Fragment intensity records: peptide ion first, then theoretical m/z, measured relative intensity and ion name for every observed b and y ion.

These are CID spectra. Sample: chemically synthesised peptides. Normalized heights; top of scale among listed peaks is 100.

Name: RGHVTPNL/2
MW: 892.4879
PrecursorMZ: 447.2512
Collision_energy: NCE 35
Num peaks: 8
214.13 2 b2
246.14 6 y2
324.68 4 b6 2+
343.20 96 y3
351.19 7 b3
381.70 65 b7 2+
551.30 100 b5
762.40 2 b7

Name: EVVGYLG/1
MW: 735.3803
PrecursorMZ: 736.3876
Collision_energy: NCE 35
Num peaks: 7
328.19 1 b3
352.19 2 y3
385.21 2 b4
409.21 5 y4
508.28 22 y5
548.27 49 b5
661.36 100 b6

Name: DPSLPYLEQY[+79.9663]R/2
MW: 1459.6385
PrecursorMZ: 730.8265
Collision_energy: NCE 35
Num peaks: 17
300.12 5 b3
394.67 17 y5 2+
413.20 7 b4
418.15 1 y2
524.73 20 y7 2+
546.21 3 y3
581.27 7 y8 2+
624.79 4 y9 2+
673.32 8 b6
675.25 5 y4
786.40 4 b7
788.33 5 y5
915.45 2 b8
951.40 3 y6
1048.45 100 y7
1161.53 3 y8
1248.57 1 y9

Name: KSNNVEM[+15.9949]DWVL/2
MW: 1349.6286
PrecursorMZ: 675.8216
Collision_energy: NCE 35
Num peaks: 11
231.17 5 y2
444.22 1 b4
532.28 1 y4
543.29 14 b5
560.74 29 b9 2+
610.27 100 b10 2+
808.35 5 y6
819.37 2 b7
934.39 3 b8
1120.47 20 b9
1219.54 2 b10

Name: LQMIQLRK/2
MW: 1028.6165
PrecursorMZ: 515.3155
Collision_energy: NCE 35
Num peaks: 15
242.15 33 b2
303.21 6 y2
373.19 15 b3
394.74 17 y6 2+
416.30 11 y3
442.26 8 b7 2+
458.77 24 y7 2+
486.27 11 b4
544.36 27 y4
614.33 3 b5
657.44 34 y5
727.42 3 b6
788.48 100 y6
883.52 13 b7
916.54 3 y7

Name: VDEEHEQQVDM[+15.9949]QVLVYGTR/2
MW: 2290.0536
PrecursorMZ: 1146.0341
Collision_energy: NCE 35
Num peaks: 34
333.19 11 y3
496.25 100 y4
595.32 60 y5
605.25 2 b10 2+
610.25 27 b5
708.40 80 y6
739.29 50 b6
807.47 28 y7
841.41 1 y14 2+
848.88 6 b14 2+
867.35 43 b7
909.94 67 y15 2+
935.53 22 y8
974.47 12 y16 2+
979.94 5 b16 2+
995.41 59 b8
1038.99 70 y17 2+
1058.98 1 b18 2+
1082.57 95 y9
1094.47 73 b9
1096.50 13 y18 2+
1197.59 77 y10
1209.50 91 b10
1296.66 46 y11
1356.54 14 b11
1424.72 43 y12
1484.60 19 b12
1552.78 35 y13
1583.66 50 b13
1681.82 30 y14
1696.75 36 b14
1795.82 65 b15
1818.88 1 y15
1958.88 24 b16

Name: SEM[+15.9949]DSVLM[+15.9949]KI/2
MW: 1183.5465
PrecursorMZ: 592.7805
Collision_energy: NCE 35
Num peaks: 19
217.08 20 b2
260.20 43 y2
364.12 14 b3
407.23 69 y3
411.23 1 y7 2+
479.14 65 b4
484.74 97 y8 2+
520.32 100 y4
527.23 67 b9 2+
549.26 13 y9 2+
566.18 43 b5
619.38 26 y5
665.24 29 b6
706.42 40 y6
778.33 33 b7
821.44 44 y7
925.36 71 b8
968.48 48 y8
1053.46 21 b9

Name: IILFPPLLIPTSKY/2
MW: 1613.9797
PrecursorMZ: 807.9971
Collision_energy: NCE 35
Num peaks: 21
227.18 1 b2
340.26 12 b3
397.21 2 y3
487.33 14 b4
564.84 18 y10 2+
584.38 4 b5
595.31 61 y5
638.37 6 y11 2+
681.43 3 b6
694.91 17 y12 2+
708.39 6 y6
751.46 2 y13 2+
794.52 3 b7
821.48 1 y7
907.60 6 b8
1020.69 40 b9
1031.61 8 y9
1128.67 100 y10
1275.73 12 y11
1305.82 2 b12
1388.82 6 y12

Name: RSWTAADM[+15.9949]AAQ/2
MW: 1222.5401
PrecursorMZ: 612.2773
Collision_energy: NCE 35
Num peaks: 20
218.11 7 y2
244.14 15 b2
289.15 3 y3
430.22 7 b3
436.19 5 y4
468.21 6 b8 2+
503.72 30 b9 2+
531.27 12 b4
539.24 53 b10 2+
551.21 16 y5
602.30 28 b5
622.25 5 y6
673.34 23 b6
693.29 10 y7
788.37 10 b7
794.33 6 y8
935.40 12 b8
980.41 15 y9
1006.44 22 b9
1077.48 100 b10